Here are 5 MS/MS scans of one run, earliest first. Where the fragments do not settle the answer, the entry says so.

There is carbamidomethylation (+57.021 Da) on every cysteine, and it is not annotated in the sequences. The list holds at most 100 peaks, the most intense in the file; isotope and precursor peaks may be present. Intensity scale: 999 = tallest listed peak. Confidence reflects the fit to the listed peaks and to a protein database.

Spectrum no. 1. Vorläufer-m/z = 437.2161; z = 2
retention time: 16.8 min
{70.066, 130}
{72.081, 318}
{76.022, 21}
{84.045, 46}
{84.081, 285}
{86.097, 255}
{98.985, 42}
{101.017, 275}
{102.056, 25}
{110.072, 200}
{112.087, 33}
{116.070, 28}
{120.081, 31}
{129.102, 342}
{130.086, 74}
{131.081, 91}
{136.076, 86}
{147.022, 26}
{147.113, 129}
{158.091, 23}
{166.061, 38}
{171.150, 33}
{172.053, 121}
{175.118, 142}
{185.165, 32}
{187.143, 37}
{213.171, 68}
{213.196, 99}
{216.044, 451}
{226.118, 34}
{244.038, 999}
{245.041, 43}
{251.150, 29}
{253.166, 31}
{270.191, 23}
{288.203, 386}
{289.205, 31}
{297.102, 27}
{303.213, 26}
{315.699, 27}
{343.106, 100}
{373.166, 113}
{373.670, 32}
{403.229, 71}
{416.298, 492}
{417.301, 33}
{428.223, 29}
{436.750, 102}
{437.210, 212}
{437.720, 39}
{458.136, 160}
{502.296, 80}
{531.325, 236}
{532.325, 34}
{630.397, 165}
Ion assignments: y1 175.118, y2 303.213, y3 416.298, y4 531.325, b3 343.106, b4 458.136, y1-NH3 158.091, a1 84.045, imm K-NH3 84.081, imm L/I 86.097, imm R-NH3 112.087, y3 iso1 417.301, y4 iso1 532.325
Putative peptide: [Gln->pyro-Glu]-QACDLKR
Confidence in the match: tentative
Next best: nothing close
Neutral mass: 872.418 Da

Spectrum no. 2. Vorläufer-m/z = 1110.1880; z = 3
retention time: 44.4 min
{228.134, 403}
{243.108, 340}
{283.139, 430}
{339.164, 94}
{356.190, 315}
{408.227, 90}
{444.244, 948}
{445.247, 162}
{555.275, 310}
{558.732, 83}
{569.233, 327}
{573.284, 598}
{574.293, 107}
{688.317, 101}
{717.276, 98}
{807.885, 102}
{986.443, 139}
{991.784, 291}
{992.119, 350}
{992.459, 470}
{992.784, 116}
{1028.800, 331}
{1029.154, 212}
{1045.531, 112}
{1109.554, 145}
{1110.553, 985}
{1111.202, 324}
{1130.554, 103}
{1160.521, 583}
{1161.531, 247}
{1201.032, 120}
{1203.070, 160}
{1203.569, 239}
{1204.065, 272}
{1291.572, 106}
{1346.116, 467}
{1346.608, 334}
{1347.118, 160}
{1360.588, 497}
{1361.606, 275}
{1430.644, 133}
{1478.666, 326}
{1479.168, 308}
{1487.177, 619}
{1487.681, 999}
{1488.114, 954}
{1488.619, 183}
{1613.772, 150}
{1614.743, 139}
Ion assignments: y4 444.244, y5 573.284, y6 688.317, y10 1160.521, y12 1360.588, y22^2+ 1203.070, y26^2+ 1346.116, y29^2+ 1487.177, y29^3+ 991.784, b2 228.134, b3 356.190, y5-H2O 555.275, y29-NH3^2+ 1478.666, b3-NH3 339.164, internal-NQ 243.108, internal-QPG 283.139, y4 iso1 445.247, y5 iso1 574.293, y29^3+ iso1 992.119, y29^3+ iso2 992.459, y10 iso1 1161.531, y22^2+ iso1 1203.569, y22^2+ iso2 1204.065, y26^2+ iso1 1346.608, y26^2+ iso2 1347.118, y29-NH3^2+ iso1 1479.168, y29^2+ iso1 1487.681
Putative peptide: INQPGQGGGDGISSGKRPFDAEPNNFDEPEAK
Confidence in the match: fairly confident
Next best: nothing close
Modifications: none; Formula: C141H214N42O52; Bonds covered: 9 of 31; Taxon: Dreissena polymorpha; Neutral mass: 3327.542 Da

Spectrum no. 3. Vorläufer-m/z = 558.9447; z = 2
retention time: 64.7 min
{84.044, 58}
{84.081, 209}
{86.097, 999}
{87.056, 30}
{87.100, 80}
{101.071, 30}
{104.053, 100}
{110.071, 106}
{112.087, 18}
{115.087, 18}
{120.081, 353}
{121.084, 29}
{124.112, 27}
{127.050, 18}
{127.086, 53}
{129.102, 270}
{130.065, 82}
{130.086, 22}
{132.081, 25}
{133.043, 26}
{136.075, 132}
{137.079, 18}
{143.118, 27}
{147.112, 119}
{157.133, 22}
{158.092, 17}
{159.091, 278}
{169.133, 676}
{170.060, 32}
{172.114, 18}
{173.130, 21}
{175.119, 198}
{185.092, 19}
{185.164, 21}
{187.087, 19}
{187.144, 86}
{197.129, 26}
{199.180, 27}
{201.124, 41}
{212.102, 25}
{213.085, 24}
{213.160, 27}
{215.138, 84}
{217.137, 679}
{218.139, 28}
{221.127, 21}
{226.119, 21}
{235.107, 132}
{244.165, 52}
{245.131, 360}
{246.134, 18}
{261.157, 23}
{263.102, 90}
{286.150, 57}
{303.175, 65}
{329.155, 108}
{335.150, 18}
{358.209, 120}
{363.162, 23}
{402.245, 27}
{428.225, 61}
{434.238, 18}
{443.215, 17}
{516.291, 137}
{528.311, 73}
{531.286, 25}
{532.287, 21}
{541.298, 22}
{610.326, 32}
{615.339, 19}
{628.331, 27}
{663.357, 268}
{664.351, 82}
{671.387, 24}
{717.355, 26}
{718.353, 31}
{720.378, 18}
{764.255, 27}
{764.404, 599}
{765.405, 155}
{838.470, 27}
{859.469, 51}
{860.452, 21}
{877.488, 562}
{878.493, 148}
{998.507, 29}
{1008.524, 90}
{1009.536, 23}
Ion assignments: no assignments
Putative peptide: none found
Neutral mass: 1115.875 Da

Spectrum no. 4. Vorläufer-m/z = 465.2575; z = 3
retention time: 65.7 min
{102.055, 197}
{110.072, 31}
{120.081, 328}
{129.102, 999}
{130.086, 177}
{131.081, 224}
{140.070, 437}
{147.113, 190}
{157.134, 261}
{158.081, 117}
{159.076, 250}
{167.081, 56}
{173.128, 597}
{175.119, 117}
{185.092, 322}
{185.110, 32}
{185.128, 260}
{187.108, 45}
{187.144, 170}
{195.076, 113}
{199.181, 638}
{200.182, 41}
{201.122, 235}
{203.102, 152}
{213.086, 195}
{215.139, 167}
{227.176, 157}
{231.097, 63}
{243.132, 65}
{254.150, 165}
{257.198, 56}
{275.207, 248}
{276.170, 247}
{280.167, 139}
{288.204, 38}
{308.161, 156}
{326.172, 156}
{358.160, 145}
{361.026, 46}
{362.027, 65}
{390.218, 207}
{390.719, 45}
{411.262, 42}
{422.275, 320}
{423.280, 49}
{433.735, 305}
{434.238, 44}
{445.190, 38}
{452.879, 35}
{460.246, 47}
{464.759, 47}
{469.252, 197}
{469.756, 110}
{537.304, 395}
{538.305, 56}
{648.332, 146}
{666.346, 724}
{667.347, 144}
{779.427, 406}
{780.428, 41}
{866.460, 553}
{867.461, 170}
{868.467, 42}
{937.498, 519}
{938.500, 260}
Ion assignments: y1 147.113, y2 275.207, y3 422.275, y4 537.304, y5 666.346, y6 779.427, y6^2+ 390.218, y7 866.460, y7^2+ 433.735, y8 937.498, y8^2+ 469.252, b2 231.097, y1-H2O 129.102, y1-NH3 130.086, y2-H2O 257.198, y5-H2O 648.332, y8-H2O^2+ 460.246, b2-H2O 213.086, b3-H2O 326.172, a1 102.055, a2 203.102, internal-AS-CO 131.081, internal-IA-CO 157.134, internal-AS 159.076, internal-SL-CO 173.128, internal-IA 185.128, internal-TL-CO 187.144, internal-LI-CO 199.181, internal-SL 201.122, internal-TL 215.139, internal-LI 227.176, internal-LE 243.132, internal-FK 276.170, internal-LED 358.160, internal-SLED 445.190, imm F 120.081, internal-LI-CO iso1 200.182, y6^2+ iso1 390.719, y3 iso1 423.280, y7^2+ iso1 434.238, y8^2+ iso1 469.756, y4 iso1 538.305, y5 iso1 667.347, y6 iso1 780.428, y7 iso1 867.461, y7 iso2 868.467, y8 iso1 938.500
Putative peptide: ETLIASLEDFKK
Confidence in the match: confident
Next best: nothing close
Modifications: none; Formula: C63H104N14O21; Bonds covered: 9 of 11; Taxon: Dreissena polymorpha; Neutral mass: 1392.751 Da

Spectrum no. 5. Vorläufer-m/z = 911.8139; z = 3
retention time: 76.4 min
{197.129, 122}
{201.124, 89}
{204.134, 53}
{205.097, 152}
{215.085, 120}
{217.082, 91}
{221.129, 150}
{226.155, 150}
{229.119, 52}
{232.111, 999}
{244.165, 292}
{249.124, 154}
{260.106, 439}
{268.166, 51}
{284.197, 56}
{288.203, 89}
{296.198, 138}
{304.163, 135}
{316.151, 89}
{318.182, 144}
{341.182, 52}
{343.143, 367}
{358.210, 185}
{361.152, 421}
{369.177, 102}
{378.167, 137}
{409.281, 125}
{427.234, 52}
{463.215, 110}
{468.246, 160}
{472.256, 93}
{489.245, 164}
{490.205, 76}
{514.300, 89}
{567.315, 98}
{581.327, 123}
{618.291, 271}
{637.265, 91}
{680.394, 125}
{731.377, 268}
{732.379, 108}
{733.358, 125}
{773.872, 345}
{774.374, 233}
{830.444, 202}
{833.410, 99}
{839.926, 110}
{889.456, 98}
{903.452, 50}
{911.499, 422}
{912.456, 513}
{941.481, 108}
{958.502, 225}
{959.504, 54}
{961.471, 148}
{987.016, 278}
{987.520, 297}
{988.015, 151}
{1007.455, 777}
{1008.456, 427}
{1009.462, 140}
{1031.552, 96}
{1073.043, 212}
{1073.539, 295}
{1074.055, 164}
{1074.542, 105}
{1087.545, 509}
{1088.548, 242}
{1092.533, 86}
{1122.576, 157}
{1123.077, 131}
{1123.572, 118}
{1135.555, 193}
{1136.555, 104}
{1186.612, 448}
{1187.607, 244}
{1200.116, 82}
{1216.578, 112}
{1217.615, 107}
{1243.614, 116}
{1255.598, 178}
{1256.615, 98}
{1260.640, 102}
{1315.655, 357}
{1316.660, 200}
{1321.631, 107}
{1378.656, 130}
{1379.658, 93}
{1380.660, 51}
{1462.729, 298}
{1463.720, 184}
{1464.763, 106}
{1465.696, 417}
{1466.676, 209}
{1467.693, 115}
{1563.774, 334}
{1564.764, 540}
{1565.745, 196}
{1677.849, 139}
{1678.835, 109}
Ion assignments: no assignments
Putative peptide: no reliable match
Neutral mass: 2732.420 Da
Part of the spectrum fits: CVTFEVEQVIEMNPK/2 at m/z 911.94, with y2 244.165, b2 260.106, y3 358.210, b3 361.152, y4 489.245, y5 618.291, b5 637.265, y6 731.377, y7 830.444, y8 958.502, y9 1087.545, y10 1186.612, y11 1315.655, y12 1462.729, y13 1563.774

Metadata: In terms of species, the sample is from Dreissena polymorpha. For digestion, trypsin was used. Source instrument: Q Exactive.